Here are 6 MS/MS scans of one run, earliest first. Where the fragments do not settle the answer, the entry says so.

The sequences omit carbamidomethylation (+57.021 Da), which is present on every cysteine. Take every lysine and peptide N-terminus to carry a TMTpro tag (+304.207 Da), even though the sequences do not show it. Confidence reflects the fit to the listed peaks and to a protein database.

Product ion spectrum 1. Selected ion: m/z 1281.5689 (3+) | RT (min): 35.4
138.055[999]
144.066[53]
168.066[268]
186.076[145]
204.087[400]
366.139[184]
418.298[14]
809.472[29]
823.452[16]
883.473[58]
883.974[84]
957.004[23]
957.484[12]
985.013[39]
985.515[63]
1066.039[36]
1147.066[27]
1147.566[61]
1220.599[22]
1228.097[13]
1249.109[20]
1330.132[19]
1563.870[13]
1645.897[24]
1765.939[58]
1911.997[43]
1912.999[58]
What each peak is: 418.298 is b1+ +L, 809.472 is b4+ +YLD, 138.055 is ox HexNAc fragment, 144.066 is ox HexNAc fragment, 168.066 is ox HexNAc-2H2O, 186.076 is ox HexNAc-H2O, 204.087 is ox HexNAc, 366.139 is ox HexHexNAc, 883.473 is Y1++, 985.013 is Y2++, 1066.039 is Y3++, 1147.066 is Y4++, 1228.097 is Y5++, 1765.939 is Y1+, 1911.997 is Y1+Fuc+, 883.974 is Y1++ M+1, 985.515 is Y2++ M+1, 1147.566 is Y4++ M+1, 1912.999 is Y1+Fuc+ M+1
Possible sequences:
* LYLDHNNLTR plus an N-glycan near 2280 Da; its composition is open (90%)

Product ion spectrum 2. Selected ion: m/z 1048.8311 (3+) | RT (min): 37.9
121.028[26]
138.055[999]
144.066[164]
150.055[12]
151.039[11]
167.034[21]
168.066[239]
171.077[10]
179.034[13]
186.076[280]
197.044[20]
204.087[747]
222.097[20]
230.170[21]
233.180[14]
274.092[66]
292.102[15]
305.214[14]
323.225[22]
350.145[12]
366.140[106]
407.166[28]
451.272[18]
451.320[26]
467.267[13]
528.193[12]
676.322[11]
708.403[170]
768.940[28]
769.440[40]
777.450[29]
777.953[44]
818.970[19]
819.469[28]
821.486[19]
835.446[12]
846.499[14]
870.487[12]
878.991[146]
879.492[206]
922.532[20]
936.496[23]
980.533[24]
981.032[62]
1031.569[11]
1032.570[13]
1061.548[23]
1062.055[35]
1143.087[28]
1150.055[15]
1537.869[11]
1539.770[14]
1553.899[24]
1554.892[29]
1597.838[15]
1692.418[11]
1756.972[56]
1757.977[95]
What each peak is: 451.320 is y1+ +K, 708.403 is y3+ +PC, 821.486 is y4+ +L, 922.532 is y5+ +T, 846.499 is b6+, 138.055 is ox HexNAc fragment, 144.066 is ox HexNAc fragment, 168.066 is ox HexNAc-2H2O, 186.076 is ox HexNAc-H2O, 204.087 is ox HexNAc, 274.092 is ox NeuAc-H2O, 292.102 is ox NeuAc, 366.140 is ox HexHexNAc, 528.193 is ox Hex2HexNAc, 777.450 is Y0++, 878.991 is Y1++, 980.533 is Y2++, 1061.548 is Y3++, 1553.899 is Y0+, 1756.972 is Y1+, 305.214 is whole tag, 777.953 is Y0++ M+1, 879.492 is Y1++ M+1, 981.032 is Y2++ M+1, 1062.055 is Y3++ M+1, 1554.892 is Y0+ M+1, 1757.977 is Y1+ M+1
Possible sequences:
* GGN(+1589.57)VTLPCK picked at isotope +1 (90%)

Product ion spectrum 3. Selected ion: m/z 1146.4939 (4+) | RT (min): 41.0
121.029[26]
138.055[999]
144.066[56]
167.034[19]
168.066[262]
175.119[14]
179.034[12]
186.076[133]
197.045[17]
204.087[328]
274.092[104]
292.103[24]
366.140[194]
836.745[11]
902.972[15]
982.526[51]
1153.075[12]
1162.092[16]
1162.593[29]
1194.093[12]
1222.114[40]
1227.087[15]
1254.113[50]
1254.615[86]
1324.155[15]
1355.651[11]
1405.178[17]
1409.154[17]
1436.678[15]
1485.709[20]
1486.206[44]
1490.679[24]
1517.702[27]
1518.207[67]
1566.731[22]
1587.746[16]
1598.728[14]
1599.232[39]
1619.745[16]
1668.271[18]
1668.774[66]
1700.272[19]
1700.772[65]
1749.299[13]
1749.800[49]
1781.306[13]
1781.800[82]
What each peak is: -
Possible sequences: not identified

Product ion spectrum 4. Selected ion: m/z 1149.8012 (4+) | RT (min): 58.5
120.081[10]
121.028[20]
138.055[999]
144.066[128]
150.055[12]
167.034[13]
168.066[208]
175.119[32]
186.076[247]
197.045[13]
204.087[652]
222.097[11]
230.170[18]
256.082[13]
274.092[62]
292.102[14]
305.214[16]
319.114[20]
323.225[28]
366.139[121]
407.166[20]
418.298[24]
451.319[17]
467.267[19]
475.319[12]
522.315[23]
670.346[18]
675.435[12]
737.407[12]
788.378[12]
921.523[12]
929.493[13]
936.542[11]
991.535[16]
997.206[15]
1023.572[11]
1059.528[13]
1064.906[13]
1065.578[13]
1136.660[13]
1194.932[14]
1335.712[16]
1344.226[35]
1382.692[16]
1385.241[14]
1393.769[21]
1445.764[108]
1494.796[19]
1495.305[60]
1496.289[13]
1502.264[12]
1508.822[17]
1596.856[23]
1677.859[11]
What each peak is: 175.119 is y1+ +R, 522.315 is y4+ +PHL, 737.407 is y6+ +NT, 921.523 is y8+ +LA, 1065.578 is y10+ +GS, 418.298 is b1+ +L, 475.319 is b2+ +G, 675.435 is b4+ +LS, 936.542 is b6+ +FN, 1023.572 is b7+ +S, 1136.660 is b8+ +I, 1508.822 is b12+, 991.535 is y9-NH3+, 138.055 is ox HexNAc fragment, 144.066 is ox HexNAc fragment, 168.066 is ox HexNAc-2H2O, 186.076 is ox HexNAc-H2O, 204.087 is ox HexNAc, 366.139 is ox HexHexNAc, 1344.226 is Y0++, 1445.764 is Y1++, 120.081 is Imm-F, 305.214 is whole tag
Possible sequences:
* LGLSFNSISAVDNGSLANTPHLR with an N-glycan of about 1908 Da, composition not settled, taking the precursor as the M+1 isotope peak (90%)

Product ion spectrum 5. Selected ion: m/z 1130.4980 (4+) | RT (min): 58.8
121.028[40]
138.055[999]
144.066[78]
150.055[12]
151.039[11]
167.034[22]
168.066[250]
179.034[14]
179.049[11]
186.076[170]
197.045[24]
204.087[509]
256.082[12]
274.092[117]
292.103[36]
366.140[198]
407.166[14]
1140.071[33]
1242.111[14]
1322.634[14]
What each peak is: -
Possible sequences: unknown

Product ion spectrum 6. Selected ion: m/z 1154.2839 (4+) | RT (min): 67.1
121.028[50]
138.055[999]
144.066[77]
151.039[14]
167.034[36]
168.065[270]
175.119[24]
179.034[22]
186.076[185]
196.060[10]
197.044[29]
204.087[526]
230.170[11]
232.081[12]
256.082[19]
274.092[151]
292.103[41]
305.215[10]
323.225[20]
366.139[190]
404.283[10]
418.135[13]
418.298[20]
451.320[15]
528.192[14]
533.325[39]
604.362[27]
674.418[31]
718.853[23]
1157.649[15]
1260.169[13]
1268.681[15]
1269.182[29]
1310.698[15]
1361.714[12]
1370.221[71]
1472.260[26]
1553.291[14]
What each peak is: 175.119 is y1+ +R, 674.418 is y6+, 418.298 is b1+ +L, 533.325 is b2+ +D, 604.362 is b3+ +A, 1157.649 is b8+, 1361.714 is y12-H2O+, 138.055 is ox HexNAc fragment, 144.066 is ox HexNAc fragment, 168.065 is ox HexNAc-2H2O, 186.076 is ox HexNAc-H2O, 204.087 is ox HexNAc, 274.092 is ox NeuAc-H2O, 292.103 is ox NeuAc, 366.139 is ox HexHexNAc, 528.192 is ox Hex2HexNAc, 1268.681 is Y0++, 1370.221 is Y1++, 305.215 is whole tag, 1269.182 is Y0++ M+1
Possible sequences:
* LDAPTNLQFVN(+2075.73)ETDSTVLVR picked at isotope +2 (90%)

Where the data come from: Species sampled: Homo sapiens. Sample details: material: aortic valve leaflet; extract: guanidine HCl extract, glycopeptide enriched (HILIC-Z); multiplexed groups: control valve, noncalcified and calcified regions of diseased valve, pooled reference. Digest: trypsin. The fragmentation method was HCD, and the measurements were made on Orbitrap Ascend.